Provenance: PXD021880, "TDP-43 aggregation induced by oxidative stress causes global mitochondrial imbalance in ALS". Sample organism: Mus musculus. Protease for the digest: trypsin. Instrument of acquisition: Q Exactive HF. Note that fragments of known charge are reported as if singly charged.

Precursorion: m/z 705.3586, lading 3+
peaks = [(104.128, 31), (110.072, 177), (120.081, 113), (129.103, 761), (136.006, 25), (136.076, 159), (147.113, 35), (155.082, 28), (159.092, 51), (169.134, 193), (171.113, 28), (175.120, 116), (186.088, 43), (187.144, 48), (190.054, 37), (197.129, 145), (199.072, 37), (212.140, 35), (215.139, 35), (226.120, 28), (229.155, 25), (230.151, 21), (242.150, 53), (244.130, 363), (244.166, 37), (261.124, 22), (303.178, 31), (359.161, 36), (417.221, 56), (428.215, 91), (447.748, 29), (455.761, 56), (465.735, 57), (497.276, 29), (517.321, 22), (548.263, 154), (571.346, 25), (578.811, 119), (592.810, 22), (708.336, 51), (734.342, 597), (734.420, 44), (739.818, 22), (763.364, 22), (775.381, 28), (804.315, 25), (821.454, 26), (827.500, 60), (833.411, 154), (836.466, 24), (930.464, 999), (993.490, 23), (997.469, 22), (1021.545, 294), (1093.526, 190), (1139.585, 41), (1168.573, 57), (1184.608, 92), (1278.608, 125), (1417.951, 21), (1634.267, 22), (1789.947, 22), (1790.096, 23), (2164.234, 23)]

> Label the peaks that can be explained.
930.464 -> y7, 734.342 -> y5, 1021.545 -> b9, 169.134 -> internal PV-CO, 1093.526 -> y8, 110.072 -> Imm-H, 136.076 -> Imm-Y, 548.263 -> y4, 833.411 -> y6, 197.129 -> internal PV, 1278.608 -> y10, 175.120 -> y1, 1184.608 -> b10, 465.735 -> y7(2+), 417.221 -> y3, 159.092 -> Imm-W, 708.336 -> y11(2+), 187.144 -> internal TL-CO, 186.088 -> internal GQ, 359.161 -> y5-NH3(2+), 212.140 -> b2-H2O, 215.139 -> internal TL, 303.178 -> y2, 571.346 -> b5, 836.466 -> b7, 993.490 -> y16(2+), 592.810 -> b10(2+), 261.124 -> internal YP, 230.151 -> b2

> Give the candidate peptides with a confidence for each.
- KTLLDQHGQYPVWMNQR	0.99

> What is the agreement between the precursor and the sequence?
Error in ppm: +0.6 (calculated m/z 705.3582).

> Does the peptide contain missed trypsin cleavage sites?
1 in total, after K1.

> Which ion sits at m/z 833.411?
For m/z 833.411, the assignment is y6: the last 6 residues (VWMNQR), charge 1+.

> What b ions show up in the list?
b2, b5, b7, b9 and b10.